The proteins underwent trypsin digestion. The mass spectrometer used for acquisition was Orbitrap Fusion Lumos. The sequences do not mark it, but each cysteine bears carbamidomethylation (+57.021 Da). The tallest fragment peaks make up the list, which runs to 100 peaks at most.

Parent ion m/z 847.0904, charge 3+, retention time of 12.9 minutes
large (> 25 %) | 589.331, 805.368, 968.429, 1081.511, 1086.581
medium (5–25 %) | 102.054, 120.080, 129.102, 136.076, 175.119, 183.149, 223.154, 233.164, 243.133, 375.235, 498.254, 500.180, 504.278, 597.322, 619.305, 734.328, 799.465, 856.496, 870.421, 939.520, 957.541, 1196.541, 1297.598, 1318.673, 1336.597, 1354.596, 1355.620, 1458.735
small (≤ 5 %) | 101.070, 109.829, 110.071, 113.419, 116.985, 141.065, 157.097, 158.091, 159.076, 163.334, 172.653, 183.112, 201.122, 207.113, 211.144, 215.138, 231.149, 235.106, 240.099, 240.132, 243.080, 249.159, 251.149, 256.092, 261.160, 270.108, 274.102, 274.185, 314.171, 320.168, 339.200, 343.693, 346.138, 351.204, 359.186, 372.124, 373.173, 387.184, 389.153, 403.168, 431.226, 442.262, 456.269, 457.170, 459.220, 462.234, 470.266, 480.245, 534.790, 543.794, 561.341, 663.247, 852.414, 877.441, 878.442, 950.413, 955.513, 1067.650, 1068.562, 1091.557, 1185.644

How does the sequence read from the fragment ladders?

The precursor ion (m/z 847.0904, charge 3+) has a neutral mass of 2538.249 Da.

Reading the y ions from the C-terminus, with water plus a proton (19.018) as the start:
y1 175.119: +156.101 = R
y2 274.185: +99.066 = V
y3 375.235: +101.050 = T
y4 504.278: +129.043 = E
y5 619.305: +115.027 = D
y6 734.328: +115.023 = D
y7 805.368: +71.040 = A
y8 968.429: +163.061 = Y
y9 1081.511: +113.082 = L/I
y10 1196.541: +115.030 = D
y11 1297.598: +101.057 = T
How far from the last y ion to MH+? 1241.66 = an unresolved gap

Reading the b ions from the N-terminus, with a proton (1.007) as the start:
b? 442.262: +441.255 = an unresolved gap
b? 589.331: +147.069 = F
b? 799.465: +210.134 = a gap (could be L/I + P, in either order)
b? 856.496: +57.031 = G
b? 957.541: +101.045 = T
b? 1086.581: +129.040 = E
b? 1185.644: +99.063 = V
b? 1458.735: +273.091 = an unresolved gap

Across the two ladders, b 1185.644 to the complement of y 1297.598: 57.02 = G

That gives [441.255]F[210.134]GTEVGTDLYADDETVR; these steps do not settle the rest. Leu and Ile weigh the same, so both are written L.

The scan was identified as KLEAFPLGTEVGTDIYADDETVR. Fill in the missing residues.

441.255: KLEA, 441.259 by calculation
210.134: PL, 210.137 by calculation
Whole peptide: calculated 2538.249 Da, measured 2538.249.

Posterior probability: 0.99
What each peak is:
175.119: y1
274.185: y2
375.235: y3
504.278: y4
619.305: y5
734.328: y6
805.368: y7
968.429: y8
1081.511: y9
1196.541: y10
1297.598: y11
1354.596: y12
442.262: b4
589.331: b5
343.693: b6++
799.465: b7
856.496: b8
957.541: b9
1086.581: b10
543.794: b10++
1185.644: b11
1458.735: b14
158.091: y1-NH3
950.413: y8-H2O
1336.597: y12-H2O
939.520: b9-H2O
470.266: b9-H2O++
1068.562: b10-H2O
534.790: b10-H2O++
561.341: a5
129.102: VG-CO internal
141.065: GT-H2O internal
157.097: VG internal
159.076: GT internal
183.112: TV-H2O internal
183.149: PL-CO internal
201.122: TV internal
207.113: YA-CO internal
211.144: PL internal
215.138: LE-CO internal
235.106: YA internal
243.133: LE internal
256.092: GTD-H2O internal
274.102: GTD internal
314.171: LEA internal
373.173: VGTD internal
387.184: GTEV internal
498.254: PLGTE internal
597.322: PLGTEV internal
102.054: imm. E
120.080: imm. F
136.076: imm. Y